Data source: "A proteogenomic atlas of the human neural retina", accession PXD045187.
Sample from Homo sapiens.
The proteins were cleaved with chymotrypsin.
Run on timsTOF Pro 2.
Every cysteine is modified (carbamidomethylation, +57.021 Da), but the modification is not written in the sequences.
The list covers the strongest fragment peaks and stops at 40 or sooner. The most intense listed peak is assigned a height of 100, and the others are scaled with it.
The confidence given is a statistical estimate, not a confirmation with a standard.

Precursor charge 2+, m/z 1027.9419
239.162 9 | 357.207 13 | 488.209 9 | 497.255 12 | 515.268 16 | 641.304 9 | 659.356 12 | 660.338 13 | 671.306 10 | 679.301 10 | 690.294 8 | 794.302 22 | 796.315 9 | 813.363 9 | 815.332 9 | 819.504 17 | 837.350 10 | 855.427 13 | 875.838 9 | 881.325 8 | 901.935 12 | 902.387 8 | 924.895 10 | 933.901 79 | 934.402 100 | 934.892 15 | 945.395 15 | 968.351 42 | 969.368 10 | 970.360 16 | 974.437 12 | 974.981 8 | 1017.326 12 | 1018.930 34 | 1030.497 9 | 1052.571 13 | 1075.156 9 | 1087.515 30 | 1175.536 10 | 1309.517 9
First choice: TSPASAGSSDLISSDSHSDSF
Probability: 90%
PTMs: none | Chemical formula: C83H127N23O38 | Calculated mass: 2053.8712 Da | Precursor error: -1.0 ppm | Intensity explained: 57% | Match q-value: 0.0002 | Protein match: Ral GTPase-activating protein subunit alpha-1 (RALGAPA1, Q6GYQ0) | Protein positions: 894-914 | Neutral mass: 2053.869 Da | Order taken from the database: T1-S2, P3-S9, D10-L11, D15-S20
Peak identities: {"y7+": 794.302, "y8+": 881.325, "y19-H2O++": 924.895, "y19++": 933.901, "y19++ isotope": 934.402, "y19++ 2nd isotope": 934.892, "b20++": 945.395, "y9+": 968.351, "y9+ isotope": 969.368, "b11+": 974.437, "precursor-H2O++": 1018.930, "b12+": 1087.515, "y12+": 1309.517}